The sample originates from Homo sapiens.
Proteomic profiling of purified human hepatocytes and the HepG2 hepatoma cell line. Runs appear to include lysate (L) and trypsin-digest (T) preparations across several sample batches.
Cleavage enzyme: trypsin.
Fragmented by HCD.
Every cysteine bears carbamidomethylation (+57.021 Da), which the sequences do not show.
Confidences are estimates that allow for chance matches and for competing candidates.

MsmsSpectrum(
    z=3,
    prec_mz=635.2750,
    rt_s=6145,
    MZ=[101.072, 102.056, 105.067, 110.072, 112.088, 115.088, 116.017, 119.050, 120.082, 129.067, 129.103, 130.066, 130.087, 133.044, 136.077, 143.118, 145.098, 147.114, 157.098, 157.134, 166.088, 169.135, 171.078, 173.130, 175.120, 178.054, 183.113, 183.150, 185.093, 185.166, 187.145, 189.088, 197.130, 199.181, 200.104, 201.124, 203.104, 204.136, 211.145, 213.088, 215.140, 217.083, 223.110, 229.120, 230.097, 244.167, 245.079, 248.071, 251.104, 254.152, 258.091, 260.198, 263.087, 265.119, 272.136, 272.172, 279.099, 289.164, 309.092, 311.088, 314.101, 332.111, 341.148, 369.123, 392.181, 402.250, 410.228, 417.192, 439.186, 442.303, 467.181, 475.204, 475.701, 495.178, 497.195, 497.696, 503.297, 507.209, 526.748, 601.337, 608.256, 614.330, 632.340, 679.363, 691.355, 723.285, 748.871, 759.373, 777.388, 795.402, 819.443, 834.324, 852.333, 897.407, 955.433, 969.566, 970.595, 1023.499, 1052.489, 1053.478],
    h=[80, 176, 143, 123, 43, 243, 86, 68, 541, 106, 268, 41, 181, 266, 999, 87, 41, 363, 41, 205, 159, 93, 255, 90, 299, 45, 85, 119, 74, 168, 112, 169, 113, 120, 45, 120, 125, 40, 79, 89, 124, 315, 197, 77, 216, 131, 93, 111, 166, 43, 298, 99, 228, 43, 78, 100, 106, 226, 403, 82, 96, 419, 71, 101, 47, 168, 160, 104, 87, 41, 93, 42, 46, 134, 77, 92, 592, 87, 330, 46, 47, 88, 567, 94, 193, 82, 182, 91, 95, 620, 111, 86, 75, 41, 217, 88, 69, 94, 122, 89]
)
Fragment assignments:
  175.120 y1
  289.164 y2
  402.250 y3
  503.297 y4
  632.340 y5
  795.402 y6
  955.433 y7
  1052.489 y8
  526.748 y8 2+
  217.083 b2
  332.111 b3
  495.178 b4
  608.256 b5
  723.285 b6
  852.333 b7
  272.136 y2-NH3
  614.330 y5-H2O
  777.388 y6-H2O
  314.101 b3-H2O
  834.324 b7-H2O
  189.088 a2
  467.181 a4
  392.181 int(DYL)
  507.209 int(DDYL)
  102.056 imm(E)
  112.088 imm(R-NH3)
  133.044 imm(C(cam))
  136.077 imm(Y)
Putative peptide: TDDYLDQ(+0.98)PCYETINR 0.99
PTMs: deamidation on Q7
Chemical formula: C80H118N20O32S
Calculated mass: 1902.7942 Da
Explained intensity: 42%
Backbone bonds with an ion: 13 of 14
Protein match: Rab GDP dissociation inhibitor beta (GDI2, P50395)
Residues: 194-208
Stretches of unproven order: T1-D2